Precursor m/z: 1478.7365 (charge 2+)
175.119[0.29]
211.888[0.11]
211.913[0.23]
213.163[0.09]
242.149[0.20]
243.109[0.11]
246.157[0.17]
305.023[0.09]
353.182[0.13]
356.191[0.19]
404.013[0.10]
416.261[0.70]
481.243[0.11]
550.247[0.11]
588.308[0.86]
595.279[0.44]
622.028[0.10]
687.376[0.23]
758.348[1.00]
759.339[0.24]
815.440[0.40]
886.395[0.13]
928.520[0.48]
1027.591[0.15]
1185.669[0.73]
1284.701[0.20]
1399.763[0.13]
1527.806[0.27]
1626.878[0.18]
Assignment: [-17.0265]-QQIQNYQSDIEVQDVGTVIQVGDGIAR
Reliability: confident
Also possible: n/a
PTMs: cyclisation to pyroglutamate on the N-terminus; Calculated monoisotopic mass: 2955.4574 Da; Error: +0.4 ppm; Intensity explained: 84%; Bond coverage: 17 of 26; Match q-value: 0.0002; Source protein: ATP synthase subunit alpha (atpA, P37808); Residues: 14-40; Protein's organism: Bacillus subtilis; Precursor neutral mass: 2955.458 Da
Marked peaks: 175.119 = y1 | 242.149 = int QI | 243.109 = int QN | 246.157 = y2 | 353.182 = b3 | 356.191 = int IQN | 416.261 = y4 | 481.243 = b4 | 588.308 = y6 | 595.279 = b5 | 687.376 = y7 | 758.348 = b6 | 815.440 = y8 | 886.395 = b7 | 928.520 = y9 | 1027.591 = y10 | 1185.669 = y12 | 1399.763 = y14 | 1527.806 = y15 | 1626.878 = y16

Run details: Sample origin: Bacillus subtilis subsp. subtilis str. 168. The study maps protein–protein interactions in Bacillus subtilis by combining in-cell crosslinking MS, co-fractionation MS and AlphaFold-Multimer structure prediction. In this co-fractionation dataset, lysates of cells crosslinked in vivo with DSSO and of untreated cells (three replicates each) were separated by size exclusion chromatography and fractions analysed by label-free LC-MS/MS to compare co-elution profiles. Experimental condition: strain: 168. Protease used: trypsin. The instrument used was Q Exactive.